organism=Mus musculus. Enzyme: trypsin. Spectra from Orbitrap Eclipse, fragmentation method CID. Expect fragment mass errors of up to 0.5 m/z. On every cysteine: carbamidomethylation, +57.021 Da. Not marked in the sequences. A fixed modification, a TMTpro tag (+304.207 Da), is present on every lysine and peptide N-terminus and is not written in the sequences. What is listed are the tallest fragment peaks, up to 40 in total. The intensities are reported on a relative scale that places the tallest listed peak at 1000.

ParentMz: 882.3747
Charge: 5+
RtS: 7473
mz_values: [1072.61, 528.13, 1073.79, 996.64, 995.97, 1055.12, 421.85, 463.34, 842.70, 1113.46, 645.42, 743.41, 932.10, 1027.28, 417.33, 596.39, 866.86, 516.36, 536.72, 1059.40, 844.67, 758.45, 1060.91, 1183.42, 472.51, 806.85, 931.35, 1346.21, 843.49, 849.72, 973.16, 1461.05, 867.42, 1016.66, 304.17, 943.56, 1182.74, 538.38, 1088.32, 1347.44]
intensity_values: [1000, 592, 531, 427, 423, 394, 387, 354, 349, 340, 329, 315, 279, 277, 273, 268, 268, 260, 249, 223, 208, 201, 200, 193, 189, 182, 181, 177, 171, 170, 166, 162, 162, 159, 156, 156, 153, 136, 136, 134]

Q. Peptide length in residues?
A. 33 residues long.

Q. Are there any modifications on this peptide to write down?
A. No, none to report.

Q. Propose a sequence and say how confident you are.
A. YQFVTEPEDEEDEEDEEEEEDDEDLEELEVLER (high)

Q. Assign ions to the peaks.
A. 304.17 -> y2; 417.33 -> y3; 516.36 -> y4; 645.42 -> y5; 758.45 -> y6; 1016.66 -> y8; 866.86 -> y14++; 995.97 -> y16++; 1060.91 -> y17++; 1182.74 -> y19++; 596.39 -> b2; 743.41 -> b3; 842.70 -> b4; 421.85 -> b4++; 943.56 -> b5; 472.51 -> b5++; 1072.61 -> b6; 1461.05 -> b21++; 1073.79 -> b6 iso1

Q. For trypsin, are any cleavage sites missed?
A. No.

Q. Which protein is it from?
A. Reticulon-4 (Rtn4, Q99P72), residues 26 to 58.

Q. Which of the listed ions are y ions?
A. y2, y3, y4, y5, y6, y8, y14, y16, y17 and y19.

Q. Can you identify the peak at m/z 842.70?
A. mz=842.70; ion=b4; description=the first 4 residues (YQFV), charge 1+